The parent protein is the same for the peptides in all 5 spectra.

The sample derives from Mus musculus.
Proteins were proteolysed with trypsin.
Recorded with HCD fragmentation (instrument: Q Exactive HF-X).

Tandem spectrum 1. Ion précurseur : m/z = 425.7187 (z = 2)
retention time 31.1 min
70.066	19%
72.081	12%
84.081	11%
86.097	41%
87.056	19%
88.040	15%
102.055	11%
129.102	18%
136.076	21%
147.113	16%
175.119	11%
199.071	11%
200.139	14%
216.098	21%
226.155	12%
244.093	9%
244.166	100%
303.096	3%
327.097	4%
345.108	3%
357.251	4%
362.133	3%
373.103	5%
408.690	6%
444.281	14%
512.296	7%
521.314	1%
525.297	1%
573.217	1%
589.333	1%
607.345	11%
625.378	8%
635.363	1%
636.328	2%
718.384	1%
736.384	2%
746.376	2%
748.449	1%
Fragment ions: y1 (147.113), y2 (244.166), y3 (357.251), y4 (444.281), y5 (607.345), y6 (736.384), b2 (244.093), y1-H2O (129.102), y2-H2O (226.155), y5-H2O (589.333), y6-H2O (718.384), a1 (87.056), a2 (216.098), P immonium (70.066), K-NH3 immonium (84.081), L/I immonium (86.097), E immonium (102.055), Y immonium (136.076)
Best candidate: NEYSIPK
Conf.: 99%
Other candidates: -

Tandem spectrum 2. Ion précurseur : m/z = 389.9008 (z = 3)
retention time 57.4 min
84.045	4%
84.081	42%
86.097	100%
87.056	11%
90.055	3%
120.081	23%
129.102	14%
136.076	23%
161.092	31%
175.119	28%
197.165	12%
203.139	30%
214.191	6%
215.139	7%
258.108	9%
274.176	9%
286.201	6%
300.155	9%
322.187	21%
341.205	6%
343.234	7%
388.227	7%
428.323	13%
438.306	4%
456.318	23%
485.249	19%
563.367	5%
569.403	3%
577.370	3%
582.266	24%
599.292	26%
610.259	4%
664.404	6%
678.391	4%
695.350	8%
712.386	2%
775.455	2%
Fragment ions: y1 (175.119), y2 (322.187), y3 (485.249), y4 (599.292), b3 (343.234), b4 (456.318), b5 (569.403), y4-NH3 (582.266), y5-NH3 (695.350), b4-H2O (438.306), a2 (214.191), a4 (428.323), int IT (215.139), K-NH3 immonium (84.081), L/I immonium (86.097), N immonium (87.056), F immonium (120.081), Y immonium (136.076)
Best candidate: KITLLNYFR
Conf.: 99%
Other candidates: -

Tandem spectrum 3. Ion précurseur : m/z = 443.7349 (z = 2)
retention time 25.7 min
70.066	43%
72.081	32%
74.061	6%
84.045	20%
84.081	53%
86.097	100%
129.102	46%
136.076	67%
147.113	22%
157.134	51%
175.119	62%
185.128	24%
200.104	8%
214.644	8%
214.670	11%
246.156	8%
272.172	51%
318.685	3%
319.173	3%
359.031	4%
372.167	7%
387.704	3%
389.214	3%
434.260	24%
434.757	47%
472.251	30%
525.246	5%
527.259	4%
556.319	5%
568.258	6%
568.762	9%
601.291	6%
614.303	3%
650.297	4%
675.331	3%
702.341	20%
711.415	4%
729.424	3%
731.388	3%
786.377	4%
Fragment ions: y1 (175.119), y2 (246.156), y4 (472.251), y5 (601.291), y6 (702.341), b2 (185.128), a2 (157.134), P immonium (70.066), T immonium (74.061), E-H2O immonium (84.045), L/I immonium (86.097)
Best candidate: ALTEPEAR
Conf.: 99%
Other candidates: -

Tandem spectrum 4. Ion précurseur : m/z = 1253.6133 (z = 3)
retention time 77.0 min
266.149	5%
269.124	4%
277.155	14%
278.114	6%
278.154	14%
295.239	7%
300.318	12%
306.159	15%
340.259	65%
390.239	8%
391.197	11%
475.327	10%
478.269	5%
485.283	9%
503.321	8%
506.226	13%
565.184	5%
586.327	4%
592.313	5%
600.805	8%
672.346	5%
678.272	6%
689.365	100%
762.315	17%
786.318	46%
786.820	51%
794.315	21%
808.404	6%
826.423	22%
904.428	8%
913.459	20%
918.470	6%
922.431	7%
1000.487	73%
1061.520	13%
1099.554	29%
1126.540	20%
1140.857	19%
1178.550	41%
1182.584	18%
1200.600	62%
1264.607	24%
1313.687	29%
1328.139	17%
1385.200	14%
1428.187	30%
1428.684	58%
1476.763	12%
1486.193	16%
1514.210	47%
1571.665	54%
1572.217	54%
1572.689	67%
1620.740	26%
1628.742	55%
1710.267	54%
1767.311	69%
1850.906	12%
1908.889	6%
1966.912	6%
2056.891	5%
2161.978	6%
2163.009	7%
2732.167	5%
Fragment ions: y2 (278.154), y4 (478.269), y5 (592.313), y6 (689.365), y7 (826.423), y8 (913.459), y9 (1000.487), y10 (1099.554), y11 (1200.600), y11(2+) (600.805), y12 (1313.687), y13 (1476.763), y17 (1850.906), y19(2+) (1061.520), y21(2+) (1182.584), y23(2+) (1328.139), y25(2+) (1428.187), y27(2+) (1514.210), y29(2+) (1628.742), y30(2+) (1710.267), b3 (340.259), b4 (503.321), b8 (904.428), y6-NH3 (672.346), y7-H2O (808.404), a4 (475.327), int LY (277.155), int YN (278.114), int ILY (390.239), int LYN (391.197), int LYND (506.226), y25(2+) 13C (1428.684)
Best candidate: LILYNDGDSLQYIERDGTESYLTVSSHPNSLMK
Conf.: 99%
Other candidates: -

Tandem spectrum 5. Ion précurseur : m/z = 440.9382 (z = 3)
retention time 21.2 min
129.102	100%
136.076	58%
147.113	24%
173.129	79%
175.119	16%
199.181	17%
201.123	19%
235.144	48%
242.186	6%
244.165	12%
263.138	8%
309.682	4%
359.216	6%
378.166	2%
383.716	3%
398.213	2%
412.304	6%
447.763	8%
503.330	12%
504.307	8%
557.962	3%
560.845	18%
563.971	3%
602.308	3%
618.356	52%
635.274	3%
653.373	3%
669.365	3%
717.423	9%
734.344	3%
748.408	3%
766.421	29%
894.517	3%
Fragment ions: y1 (147.113), y5 (669.365), y6 (766.421), y6(2+) (383.716), y7 (894.517), y7(2+) (447.763), y8(2+) (504.307), y9(2+) (560.845), b2 (201.123), y1-H2O (129.102), y6-H2O (748.408), a2 (173.129)
Best candidate: SLLLKPHQKEK
Conf.: 99%
Other candidates: -

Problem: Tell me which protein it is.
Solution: Serine/threonine-protein kinase PLK1 (Plk1, Q07832).

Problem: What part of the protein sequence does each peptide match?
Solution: SLLLKPHQKEK (87-97), ALTEPEAR (147-154), NEYSIPK (266-272), LILYNDGDSLQYIERDGTESYLTVSSHPNSLMK (442-474), KITLLNYFR (475-483).

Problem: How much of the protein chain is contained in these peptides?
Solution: Coverage: 68 of 603 residues, 11%.